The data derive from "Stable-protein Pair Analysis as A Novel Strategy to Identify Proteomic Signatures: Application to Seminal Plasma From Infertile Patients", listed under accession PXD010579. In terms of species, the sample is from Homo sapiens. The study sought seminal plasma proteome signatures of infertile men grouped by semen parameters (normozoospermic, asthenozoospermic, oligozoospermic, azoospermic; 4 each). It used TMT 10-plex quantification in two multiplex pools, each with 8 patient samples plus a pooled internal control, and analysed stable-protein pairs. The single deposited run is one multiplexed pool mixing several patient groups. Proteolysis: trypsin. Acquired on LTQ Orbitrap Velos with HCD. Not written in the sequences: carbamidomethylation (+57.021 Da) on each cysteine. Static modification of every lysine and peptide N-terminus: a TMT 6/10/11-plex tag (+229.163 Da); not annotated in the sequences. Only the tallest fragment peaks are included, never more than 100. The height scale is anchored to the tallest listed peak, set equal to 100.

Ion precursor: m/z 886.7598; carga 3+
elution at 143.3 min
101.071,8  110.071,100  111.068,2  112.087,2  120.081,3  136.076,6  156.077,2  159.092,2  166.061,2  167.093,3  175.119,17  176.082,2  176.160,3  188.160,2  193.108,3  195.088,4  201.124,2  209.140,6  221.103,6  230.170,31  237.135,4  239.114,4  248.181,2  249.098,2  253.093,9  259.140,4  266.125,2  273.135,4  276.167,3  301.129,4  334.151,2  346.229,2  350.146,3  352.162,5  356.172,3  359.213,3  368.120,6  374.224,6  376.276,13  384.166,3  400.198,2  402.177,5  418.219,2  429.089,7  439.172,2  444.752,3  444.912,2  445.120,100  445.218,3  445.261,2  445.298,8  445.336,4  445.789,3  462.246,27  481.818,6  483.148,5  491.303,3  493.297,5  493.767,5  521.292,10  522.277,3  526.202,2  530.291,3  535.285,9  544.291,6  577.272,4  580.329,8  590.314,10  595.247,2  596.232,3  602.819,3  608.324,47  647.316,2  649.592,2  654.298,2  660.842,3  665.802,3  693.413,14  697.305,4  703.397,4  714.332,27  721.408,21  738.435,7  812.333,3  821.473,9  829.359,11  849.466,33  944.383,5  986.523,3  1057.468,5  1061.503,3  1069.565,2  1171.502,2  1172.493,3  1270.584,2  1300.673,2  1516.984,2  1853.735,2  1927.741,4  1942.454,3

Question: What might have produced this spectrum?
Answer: GSFSIQHTYHVDIN(deam)DHDWTR
ID confidence: 98%
Other contenders: none in contention

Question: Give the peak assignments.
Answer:
- y1, 175.119
- y2, 276.167
- y3, 462.246
- y4, 577.272
- y5, 714.332
- y6, 829.359
- y7, 944.383
- y8, 1057.468
- y9, 1172.493
- b2, 374.224
- b3, 521.292
- b4, 608.324
- b5, 721.408
- b6, 849.466
- b7, 986.523
- b7^2+, 493.767
- b8^2+, 544.291
- y2-NH3, 259.140
- y3-NH3, 445.218
- y5-NH3, 697.305
- y6-NH3, 812.333
- b4-H2O, 590.314
- b5-H2O, 703.397
- b8-H2O, 1069.565
- b8-H2O^2+, 535.285
- a2, 346.229
- a3, 493.297
- a4, 580.329
- a5, 693.413
- a6, 821.473
- int SI, 201.124
- int HV-CO, 209.140
- int HT-H2O, 221.103
- int HV, 237.135
- int HT, 239.114
- int DH, 253.093
- int QH, 266.125
- int YH-CO, 273.135
- int YH, 301.129
- int HVD, 352.162
- int N(deam)DH, 368.120
- int HTY-H2O, 384.166
- int YHV, 400.198
- int HTY, 402.177
- int HDW, 439.172
- int N(deam)DHD, 483.148
- immonium Q, 101.071
- immonium H, 110.071
- immonium R-NH3, 112.087
- immonium F, 120.081
- immonium Y, 136.076
- immonium W, 159.092
- tag ion, 230.170